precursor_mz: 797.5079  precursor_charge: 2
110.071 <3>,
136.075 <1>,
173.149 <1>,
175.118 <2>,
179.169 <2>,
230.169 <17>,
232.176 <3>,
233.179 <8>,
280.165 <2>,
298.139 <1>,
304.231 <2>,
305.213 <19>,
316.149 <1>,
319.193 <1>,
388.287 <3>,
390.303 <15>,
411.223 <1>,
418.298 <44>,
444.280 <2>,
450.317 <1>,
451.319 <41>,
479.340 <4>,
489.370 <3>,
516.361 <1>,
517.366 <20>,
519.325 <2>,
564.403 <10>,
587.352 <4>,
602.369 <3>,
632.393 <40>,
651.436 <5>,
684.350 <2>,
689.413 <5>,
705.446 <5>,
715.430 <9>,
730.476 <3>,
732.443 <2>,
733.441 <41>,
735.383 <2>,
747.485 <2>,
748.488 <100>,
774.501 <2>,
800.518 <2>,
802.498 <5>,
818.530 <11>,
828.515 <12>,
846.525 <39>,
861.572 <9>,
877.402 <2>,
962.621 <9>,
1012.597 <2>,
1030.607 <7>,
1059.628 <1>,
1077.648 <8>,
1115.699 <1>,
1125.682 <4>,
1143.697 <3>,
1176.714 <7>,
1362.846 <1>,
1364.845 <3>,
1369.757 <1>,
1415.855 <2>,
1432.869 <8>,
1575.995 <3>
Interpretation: (tmtpro)-LVDTLPSIK(tmtpro), very high
Modifications: a TMTpro tag on the N-terminus and a TMTpro tag on K9
Monoisotopic mass: 1592.9998 Da
Precursor mass error: +0.9 ppm
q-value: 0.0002
Species: Mus musculus
Fragment matches: 298.139 -> int. VDT-H2O | 305.213 -> whole tag | 316.149 -> int. VDT | 390.303 -> a1 | 418.298 -> b1 | 451.319 -> y1 | 489.370 -> a2 | 517.366 -> b2 | 564.403 -> y2 | 632.393 -> b3 | 651.436 -> y3 | 705.446 -> a4 | 715.430 -> b4-H2O | 730.476 -> y4-H2O | 733.441 -> b4 | 748.488 -> y4 | 818.530 -> a5 | 828.515 -> b5-H2O | 846.525 -> b5 | 861.572 -> y5 | 962.621 -> y6 | 1012.597 -> b7-H2O | 1030.607 -> b7 | 1059.628 -> y7-H2O | 1077.648 -> y7 | 1115.699 -> a8 | 1125.682 -> b8-H2O | 1143.697 -> b8 | 1176.714 -> y8

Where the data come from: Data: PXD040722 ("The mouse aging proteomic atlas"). The sample was taken from Mus musculus. Sample details: strain: C57BL/6J; genotype: wild type; mixed in run: ages 6, 15, 24 and 30 months. The digesting enzyme was trypsin. MS instrument: Orbitrap Fusion Lumos.